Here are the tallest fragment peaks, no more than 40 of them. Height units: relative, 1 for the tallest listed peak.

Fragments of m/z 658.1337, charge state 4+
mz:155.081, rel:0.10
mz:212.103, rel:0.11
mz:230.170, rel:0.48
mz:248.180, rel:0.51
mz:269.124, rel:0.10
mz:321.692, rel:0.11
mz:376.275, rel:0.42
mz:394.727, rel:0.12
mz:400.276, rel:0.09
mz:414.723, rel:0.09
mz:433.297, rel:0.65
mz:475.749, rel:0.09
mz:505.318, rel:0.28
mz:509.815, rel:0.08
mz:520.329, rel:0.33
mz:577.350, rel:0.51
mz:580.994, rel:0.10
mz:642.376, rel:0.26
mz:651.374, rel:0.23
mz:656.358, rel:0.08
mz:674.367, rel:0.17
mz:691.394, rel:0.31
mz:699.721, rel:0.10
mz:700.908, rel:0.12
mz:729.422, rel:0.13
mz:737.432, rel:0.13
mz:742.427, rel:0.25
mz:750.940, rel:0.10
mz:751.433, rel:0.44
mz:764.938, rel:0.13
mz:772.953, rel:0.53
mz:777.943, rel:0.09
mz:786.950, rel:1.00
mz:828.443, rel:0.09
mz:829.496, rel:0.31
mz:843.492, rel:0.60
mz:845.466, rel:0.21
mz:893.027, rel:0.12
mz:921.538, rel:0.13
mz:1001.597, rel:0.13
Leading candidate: [+229.1629]-GLTFTLRPGEVTALVGPNGSGK[+229.1629] (confidence 0.99)
Chemical formula: C112[13C]8H199N29[15N]2O34
Theoretical neutral mass: 2628.5005 Da
Precursor mass error: +2.0 ppm
Bond coverage: 14 of 21
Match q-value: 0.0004
Residues the ladder does not order: G1-L2, T3-R7, P8-E10
Fragment ions: internal PG at 155.081, internal PN at 212.103, whole tag at 230.170, internal GPN at 269.124, y1 at 376.275, y6^2 at 394.727, b2 at 400.276, y7-NH3^2 at 414.723, y2 at 433.297, b7^2 at 509.815, y3 at 520.329, y4 at 577.350, b10^2 at 651.374, y5-NH3 at 674.367, y5 at 691.394, b11^2 at 700.908, b12-H2O^2 at 742.427, b12^2 at 751.433, b13-H2O^2 at 777.943, b13^2 at 786.950, y7-NH3 at 828.443, b14^2 at 843.492, y7 at 845.466, b15^2 at 893.027, b16^2 at 921.538, b7-NH3 at 1001.597

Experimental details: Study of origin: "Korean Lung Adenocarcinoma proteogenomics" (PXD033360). The sample was sourced from Homo sapiens. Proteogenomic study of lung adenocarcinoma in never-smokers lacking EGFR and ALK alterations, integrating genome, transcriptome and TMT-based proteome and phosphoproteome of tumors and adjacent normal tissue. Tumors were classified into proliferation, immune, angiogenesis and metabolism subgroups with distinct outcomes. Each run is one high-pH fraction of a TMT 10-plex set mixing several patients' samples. The protein sample was treated with trypsin for digestion. Data were collected with HCD fragmentation on Q Exactive.